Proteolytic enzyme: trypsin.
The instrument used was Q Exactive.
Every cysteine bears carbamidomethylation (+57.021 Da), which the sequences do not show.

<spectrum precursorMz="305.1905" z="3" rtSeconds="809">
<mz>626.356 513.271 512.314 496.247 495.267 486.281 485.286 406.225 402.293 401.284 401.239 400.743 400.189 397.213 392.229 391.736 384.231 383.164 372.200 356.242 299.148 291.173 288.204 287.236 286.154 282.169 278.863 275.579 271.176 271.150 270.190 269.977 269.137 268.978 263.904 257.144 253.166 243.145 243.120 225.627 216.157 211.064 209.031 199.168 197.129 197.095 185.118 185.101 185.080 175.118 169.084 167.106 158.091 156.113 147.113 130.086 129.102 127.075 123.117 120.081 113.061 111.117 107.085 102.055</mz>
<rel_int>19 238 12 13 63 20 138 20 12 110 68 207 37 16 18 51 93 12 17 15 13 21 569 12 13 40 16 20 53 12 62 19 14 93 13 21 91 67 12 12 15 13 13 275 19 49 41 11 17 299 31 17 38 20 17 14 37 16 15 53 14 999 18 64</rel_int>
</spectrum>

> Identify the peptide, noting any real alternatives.
IRNEIIR
ID confidence: 0.99

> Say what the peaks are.
102.055: Imm-E; 158.091: y1-NH3; 175.118: y1; 253.166: b2-NH3; 257.144: b4(2+); 270.190: b2; 271.150: int(RN); 271.176: y2-NH3; 288.204: y2; 356.242: a3; 384.231: b3; 391.736: y6-H2O(2+); 392.229: y6-NH3(2+); 400.189: int(RNE); 400.743: y6(2+); 401.284: y3; 495.267: b4-H2O; 496.247: b4-NH3; 512.314: y4-H2O; 513.271: b4; 626.356: b5